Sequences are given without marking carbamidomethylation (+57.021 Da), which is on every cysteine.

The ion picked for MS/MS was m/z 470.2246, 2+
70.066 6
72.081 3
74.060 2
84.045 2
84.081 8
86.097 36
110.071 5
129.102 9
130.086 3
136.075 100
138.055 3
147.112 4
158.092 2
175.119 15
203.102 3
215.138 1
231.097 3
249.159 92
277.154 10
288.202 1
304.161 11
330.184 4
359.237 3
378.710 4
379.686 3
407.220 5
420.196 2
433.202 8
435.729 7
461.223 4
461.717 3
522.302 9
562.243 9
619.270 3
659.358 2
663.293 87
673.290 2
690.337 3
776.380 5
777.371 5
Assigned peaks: {"74.060": "imm. T", "84.045": "imm. E-H2O", "86.097": "imm. L/I", "136.075": "imm. Y", "158.092": "y1-NH3", "175.119": "y1", "203.102": "TE-CO internal", "215.138": "IT internal", "231.097": "TE internal", "249.159": "a2", "277.154": "b2", "304.161": "y2", "379.686": "y6-H2O 2+", "433.202": "y3", "461.223": "precursor-H2O 2+", "562.243": "y4", "663.293": "y5", "776.380": "y6"}
Peptide call: YITEEER
P(correct): 0.99
Mods: none
Elemental formula: C40H62N10O16
Mass error: +0.1 ppm
Explained intensity: 81%
Backbone bonds with an ion: 6 of 6
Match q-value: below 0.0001
Organism: Nasonia vitripennis
Stretches of unproven order: none

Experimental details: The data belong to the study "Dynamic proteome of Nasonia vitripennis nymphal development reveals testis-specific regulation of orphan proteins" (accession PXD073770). The sample was prepared from Nasonia vitripennis. The proteins underwent trypsin digestion. MS/MS acquired on Q Exactive HF.